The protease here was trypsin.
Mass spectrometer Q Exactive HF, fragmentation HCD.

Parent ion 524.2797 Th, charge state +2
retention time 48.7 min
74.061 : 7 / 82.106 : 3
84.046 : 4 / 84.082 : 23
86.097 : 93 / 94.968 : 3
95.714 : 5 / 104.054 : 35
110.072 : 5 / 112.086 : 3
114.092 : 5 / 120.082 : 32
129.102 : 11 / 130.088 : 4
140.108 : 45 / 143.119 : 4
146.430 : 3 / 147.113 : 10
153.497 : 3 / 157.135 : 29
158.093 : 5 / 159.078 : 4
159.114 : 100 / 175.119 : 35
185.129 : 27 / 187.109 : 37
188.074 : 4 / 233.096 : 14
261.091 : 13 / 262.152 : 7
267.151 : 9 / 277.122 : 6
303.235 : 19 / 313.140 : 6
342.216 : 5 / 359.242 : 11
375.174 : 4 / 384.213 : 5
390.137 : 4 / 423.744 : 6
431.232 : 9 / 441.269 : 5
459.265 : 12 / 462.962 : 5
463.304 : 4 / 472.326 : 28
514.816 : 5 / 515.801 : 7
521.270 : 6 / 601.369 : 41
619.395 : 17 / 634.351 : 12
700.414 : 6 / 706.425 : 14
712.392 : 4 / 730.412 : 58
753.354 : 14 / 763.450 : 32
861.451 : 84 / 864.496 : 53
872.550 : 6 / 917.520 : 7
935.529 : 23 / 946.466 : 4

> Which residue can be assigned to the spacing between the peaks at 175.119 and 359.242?
That is a gap of 184.123, so it matches lysine (K) with propionylation (residue mass 184.121).

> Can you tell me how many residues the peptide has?
It has 8 residues.

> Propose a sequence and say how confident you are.
SVMEELK(+56.03)R
Probability: 0.90

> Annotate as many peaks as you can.
imm(E-H2O) = 84.046, imm(L/I) = 86.097, imm(M) = 104.054, imm(R-NH3) = 112.086, y1-NH3 = 158.093, a2 = 159.114, y1 = 175.119, b2 = 187.109, internal ME-CO = 233.096, internal ME = 261.091, y2-NH3 = 342.216, y2 = 359.242, internal MEE = 390.137, y6²⁺ = 431.232, y3 = 472.326, y4 = 601.369, y5 = 730.412, y6 = 861.451